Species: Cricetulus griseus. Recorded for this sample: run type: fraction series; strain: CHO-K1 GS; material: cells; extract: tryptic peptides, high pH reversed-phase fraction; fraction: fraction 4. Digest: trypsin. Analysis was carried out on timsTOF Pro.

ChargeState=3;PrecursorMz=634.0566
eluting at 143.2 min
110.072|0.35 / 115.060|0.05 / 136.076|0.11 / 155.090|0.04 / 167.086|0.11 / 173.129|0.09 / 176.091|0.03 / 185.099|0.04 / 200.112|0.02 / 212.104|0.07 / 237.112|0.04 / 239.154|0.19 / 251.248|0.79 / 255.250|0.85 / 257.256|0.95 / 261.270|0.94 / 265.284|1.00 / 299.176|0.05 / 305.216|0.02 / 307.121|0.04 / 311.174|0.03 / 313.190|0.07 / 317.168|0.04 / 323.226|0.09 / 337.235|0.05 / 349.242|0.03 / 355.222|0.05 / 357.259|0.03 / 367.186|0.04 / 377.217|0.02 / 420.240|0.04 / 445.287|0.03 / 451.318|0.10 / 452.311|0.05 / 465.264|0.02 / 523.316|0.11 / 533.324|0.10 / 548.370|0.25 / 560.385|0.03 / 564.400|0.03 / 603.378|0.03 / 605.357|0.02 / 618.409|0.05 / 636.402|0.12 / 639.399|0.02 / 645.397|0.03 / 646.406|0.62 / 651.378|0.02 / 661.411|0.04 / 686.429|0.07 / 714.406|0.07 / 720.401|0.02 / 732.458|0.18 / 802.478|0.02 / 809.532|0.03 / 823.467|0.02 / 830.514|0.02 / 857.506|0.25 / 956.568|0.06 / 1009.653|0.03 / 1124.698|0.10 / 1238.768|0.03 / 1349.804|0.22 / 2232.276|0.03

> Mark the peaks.
b3 = 646.41, b5 = 857.51, y2 = 548.37, y4 = 732.46, y1 = 451.32, b2 = 533.32, b6 = 956.57, a3 = 618.41, b1 = 420.24, whole tag = 305.22

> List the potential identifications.
#1 (+304.21)-DLLPNVLVPSPK(+304.21), probability 90%

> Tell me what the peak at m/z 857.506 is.
m/z 857.506 is b5: the first 5 residues (DLLPN), charge 1+.

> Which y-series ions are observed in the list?
y1, y2 and y4.

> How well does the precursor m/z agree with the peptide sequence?
The calculated value is m/z 634.0636, and the resulting error is -11.1 ppm.